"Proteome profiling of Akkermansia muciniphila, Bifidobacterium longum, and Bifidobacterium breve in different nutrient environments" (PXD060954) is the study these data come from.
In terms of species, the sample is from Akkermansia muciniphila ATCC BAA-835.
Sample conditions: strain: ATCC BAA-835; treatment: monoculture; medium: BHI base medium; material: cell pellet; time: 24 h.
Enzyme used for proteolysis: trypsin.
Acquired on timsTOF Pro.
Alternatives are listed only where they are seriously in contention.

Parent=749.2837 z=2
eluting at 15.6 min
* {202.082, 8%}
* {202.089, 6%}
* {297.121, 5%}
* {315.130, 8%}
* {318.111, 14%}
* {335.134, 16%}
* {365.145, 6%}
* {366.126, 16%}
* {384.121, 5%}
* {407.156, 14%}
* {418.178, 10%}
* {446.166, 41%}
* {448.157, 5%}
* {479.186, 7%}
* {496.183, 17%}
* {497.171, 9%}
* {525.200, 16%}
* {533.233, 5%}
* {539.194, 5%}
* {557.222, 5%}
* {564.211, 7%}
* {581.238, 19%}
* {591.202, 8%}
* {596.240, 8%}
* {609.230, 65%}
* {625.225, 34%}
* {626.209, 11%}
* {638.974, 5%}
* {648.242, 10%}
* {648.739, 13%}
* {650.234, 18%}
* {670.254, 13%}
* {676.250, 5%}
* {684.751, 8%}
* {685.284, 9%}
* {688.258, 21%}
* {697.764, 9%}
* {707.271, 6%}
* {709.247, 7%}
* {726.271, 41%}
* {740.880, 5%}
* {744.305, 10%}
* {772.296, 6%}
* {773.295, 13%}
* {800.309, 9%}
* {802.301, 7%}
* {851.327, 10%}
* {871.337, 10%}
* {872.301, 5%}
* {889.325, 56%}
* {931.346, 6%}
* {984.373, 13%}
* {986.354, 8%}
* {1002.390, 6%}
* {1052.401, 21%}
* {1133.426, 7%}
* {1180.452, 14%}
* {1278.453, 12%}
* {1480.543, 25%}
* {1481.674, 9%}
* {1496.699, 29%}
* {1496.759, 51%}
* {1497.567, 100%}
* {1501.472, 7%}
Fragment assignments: 202.082 [y2 +NS(-h2o)], 365.145 [y3 +Y], 496.183 [y4 +M], 625.225 [y5 +E], 726.271 [y6 +T], 889.325 [y7 +Y], 1052.401 [y8 +Y], 1180.452 [y9 +Q], 318.111 [b3 +MAD], 446.166 [b4 +Q], 609.230 [b5 +Y], 772.296 [b6 +Y], 1002.390 [b8 +TE], 1133.426 [b9 +M], 709.247 [y6-NH3], 871.337 [y7-H2O], 872.301 [y7-NH3], 1278.453 [y10-NH3], 984.373 [b8-H2O], 581.238 [a5], 1497.567 [precursor], 315.130 [int(ADQ)], 407.156 [int(DQY)], 525.200 [int(YTEM)], 557.222 [int(YYTE)]
Candidate peptides:
* MADQYYTEMYNS(-h2o) [good]
Mods: dehydration on S12 | Precursor error: -4.0 ppm | Backbone bonds with an ion: 8 of 11 | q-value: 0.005 | Protein match: Alpha-glucan phosphorylase (Amuc_0235, B2UMC9) | Neutral mass: 1496.553 Da